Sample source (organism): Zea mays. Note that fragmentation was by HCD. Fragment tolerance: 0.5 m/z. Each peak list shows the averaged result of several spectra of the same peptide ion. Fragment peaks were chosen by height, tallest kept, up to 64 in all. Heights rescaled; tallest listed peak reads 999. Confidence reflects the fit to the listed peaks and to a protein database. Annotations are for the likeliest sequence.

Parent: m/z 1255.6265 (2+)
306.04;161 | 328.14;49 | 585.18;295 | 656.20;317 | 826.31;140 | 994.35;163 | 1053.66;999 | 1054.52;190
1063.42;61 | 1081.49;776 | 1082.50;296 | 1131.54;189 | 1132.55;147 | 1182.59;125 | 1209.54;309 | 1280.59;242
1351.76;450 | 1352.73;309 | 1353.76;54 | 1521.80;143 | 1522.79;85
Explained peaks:
mz,ion
1081.49,y13+
1209.54,y15+
1280.59,y16+
1351.76,y17+
1521.80,y19+
1053.66,y26++
1182.59,y29++
306.04,b3+
1063.42,y13-H2O+
1131.54,a13+
1082.50,y13+ M+1
1352.73,y17+ M+1
1522.79,y19+ M+1
Candidate peptides:
#1 FASVPC[+57.0215]GGGGVAVAAGAPAAGGAAPAAEAK [high, 90%]
Modified residues: carbamidomethylation on C6; Calculated mass: 2509.2384 Da; Intensity explained: 75%